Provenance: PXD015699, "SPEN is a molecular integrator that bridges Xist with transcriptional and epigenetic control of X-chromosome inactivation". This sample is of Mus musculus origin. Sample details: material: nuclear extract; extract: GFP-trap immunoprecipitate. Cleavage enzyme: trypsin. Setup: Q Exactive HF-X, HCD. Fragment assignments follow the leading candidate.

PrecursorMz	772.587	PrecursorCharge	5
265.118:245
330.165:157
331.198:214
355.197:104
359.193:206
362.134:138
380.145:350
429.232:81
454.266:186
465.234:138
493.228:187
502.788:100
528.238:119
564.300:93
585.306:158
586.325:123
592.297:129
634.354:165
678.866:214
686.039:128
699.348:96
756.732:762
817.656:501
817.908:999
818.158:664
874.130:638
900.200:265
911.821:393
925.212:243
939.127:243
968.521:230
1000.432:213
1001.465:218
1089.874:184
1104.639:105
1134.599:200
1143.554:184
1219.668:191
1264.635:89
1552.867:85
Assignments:
634.35 → y5
502.79 → y8++
686.04 → y17+++
1134.60 → y19++
756.73 → y19+++
1089.87 → y28+++
265.12 → b2
380.15 → b3
493.23 → b4
592.30 → b5
362.13 → b3-H2O
465.23 → b8-NH3++
564.30 → a5
330.17 → internal-TDL
355.20 → internal-PKE
359.19 → internal-TEK
429.23 → internal-TDLV
454.27 → internal-VPKE
585.31 → internal-PKEVM
699.35 → internal-PKEVMN
Ranking:
#1 YTDLVPKEVMNADDPDLQRPDEEAIKEITEKTR (0.90)
Monoisotopic mass: 3857.8993 Da; Matched intensity: 39%; Backbone bonds with an ion: 8 of 32; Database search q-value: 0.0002; Protein match: SNW domain-containing protein 1 (Snw1, Q9CSN1); Location: 116-148; Observed mass: 3857.899 Da